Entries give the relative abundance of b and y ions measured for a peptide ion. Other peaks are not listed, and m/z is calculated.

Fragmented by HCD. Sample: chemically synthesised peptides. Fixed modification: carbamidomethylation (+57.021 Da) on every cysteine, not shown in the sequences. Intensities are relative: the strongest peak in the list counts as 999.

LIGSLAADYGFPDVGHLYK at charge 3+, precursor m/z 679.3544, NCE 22
147.113	33	y1
227.175	310	b2
284.197	27	b3
310.176	30	y2
371.229	54	b4
464.748	149	y8++
484.313	24	b5
538.282	32	y9++
555.350	30	b6
617.341	52	y5
648.325	61	y11++
705.838	54	y12++
741.357	94	y13++
776.875	142	y14++
831.436	34	y7
833.417	249	y15++
876.933	39	y16++
905.444	999	y17++
928.489	193	y8
945.475	70	b18++
961.499	62	b10
961.986	76	y18++
1132.579	59	y10
1410.669	28	y12

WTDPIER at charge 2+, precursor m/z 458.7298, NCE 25
175.119	98	y1
257.653	178	y4++
288.134	157	b2
304.162	98	y2
315.166	15	y5++
403.161	47	b3
417.246	39	y3
514.298	999	y4
613.298	4	b5
629.325	672	y5
730.373	502	y6

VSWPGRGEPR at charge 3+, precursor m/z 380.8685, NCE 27
175.119	35	y1
187.108	49	b2
272.172	392	y2
307.672	3	y5++
336.183	12	y6++
384.709	403	y7++
458.236	10	y4
470.240	3	b4
477.749	389	y8++
521.265	999	y9++
527.261	3	b5
671.358	3	y6
768.411	15	y7

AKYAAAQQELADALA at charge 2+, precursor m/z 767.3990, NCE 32
200.139	166	b2
203.139	981	y2
416.719	272	b8++
434.240	346	b4
481.241	653	b9++
505.277	900	b5
537.783	349	b10++
573.301	189	b11++
576.314	539	b6
630.815	452	b12++
704.373	674	b7
832.431	441	b8
958.484	246	y9
961.474	999	b9
1074.558	380	b10
1145.595	237	b11
1260.622	411	b12
1331.659	539	b13

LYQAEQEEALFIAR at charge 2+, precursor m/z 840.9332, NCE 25
175.119	134	y1
246.156	497	y2
277.155	392	b2
359.240	449	y3
405.213	755	b3
476.250	326	b4
506.309	715	y4
538.790	24	y9++
603.312	20	y10++
605.293	253	b5
619.393	315	y5
638.830	9	y11++
690.430	416	y6
702.859	637	y12++
733.352	135	b6
784.391	170	y13++
819.472	512	y7
862.394	106	b7
948.515	666	y8
991.437	72	b8
1062.474	130	b9
1076.573	786	y9
1175.558	113	b10
1205.616	708	y10
1276.653	999	y11
1322.626	75	b11
1404.712	235	y12
1435.710	39	b12
1506.747	10	b13
1567.775	9	y13